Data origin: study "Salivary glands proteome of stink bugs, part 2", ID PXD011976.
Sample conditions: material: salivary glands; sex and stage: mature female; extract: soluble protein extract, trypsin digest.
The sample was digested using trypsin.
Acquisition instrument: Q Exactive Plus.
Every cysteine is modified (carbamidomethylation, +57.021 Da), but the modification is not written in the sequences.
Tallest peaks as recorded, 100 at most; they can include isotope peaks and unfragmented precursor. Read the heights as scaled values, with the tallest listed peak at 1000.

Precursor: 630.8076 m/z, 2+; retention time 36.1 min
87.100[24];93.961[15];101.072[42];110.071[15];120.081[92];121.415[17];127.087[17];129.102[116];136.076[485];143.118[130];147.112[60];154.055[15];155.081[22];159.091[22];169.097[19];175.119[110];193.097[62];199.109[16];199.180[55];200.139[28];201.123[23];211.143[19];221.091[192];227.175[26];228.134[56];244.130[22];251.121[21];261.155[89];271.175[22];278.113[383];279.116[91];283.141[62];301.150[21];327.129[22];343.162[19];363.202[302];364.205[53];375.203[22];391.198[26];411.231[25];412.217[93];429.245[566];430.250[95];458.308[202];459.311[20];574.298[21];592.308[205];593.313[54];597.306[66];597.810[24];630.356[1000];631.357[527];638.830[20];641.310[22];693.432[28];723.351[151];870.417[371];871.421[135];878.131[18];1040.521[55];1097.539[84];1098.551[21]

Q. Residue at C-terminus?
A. Lysine, written K.

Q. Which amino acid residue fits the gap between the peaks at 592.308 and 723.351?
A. Subtraction gives 131.043, which matches the residue mass of methionine (M) (131.040).

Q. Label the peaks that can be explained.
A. y4 429.245 | imm. Y 136.076 | b3 278.113 | y7 870.417 | a4 363.202 | y5 592.308 | b2 221.091 | y6 723.351 | y7 M+1 871.421 | y1-18 129.102 | y4 M+1 430.250 | y4-17 412.217 | imm. F 120.081 | internal FM 279.116 | y2 261.155 | y10 1097.539 | a2 193.097 | internal PAN 283.141 | y1 147.112 | internal GGI 228.134 | y9 1040.521 | y5 M+1 593.313 | a4 M+1 364.205 | b4 391.198 | y2-17 244.130 | internal GGIF 375.203 | y10 M+1 1098.551 | internal FM-28 251.121 | internal PA 169.097

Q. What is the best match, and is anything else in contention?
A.
1. YGGIFMYPANK | very high

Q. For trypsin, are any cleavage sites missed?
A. None were missed.

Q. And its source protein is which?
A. Fructose-1,6-bisphosphatase isozyme 2 (NEZAVI_LOCUS15493, A0A9P0MZ91), residues 260 to 270.

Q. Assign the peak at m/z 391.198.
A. Ion: b4. m/z: 391.198. Corresponds to the first 4 residues (YGGI), charge 1+.

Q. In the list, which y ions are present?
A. y1, y2, y4, y5, y6, y7, y9 and y10.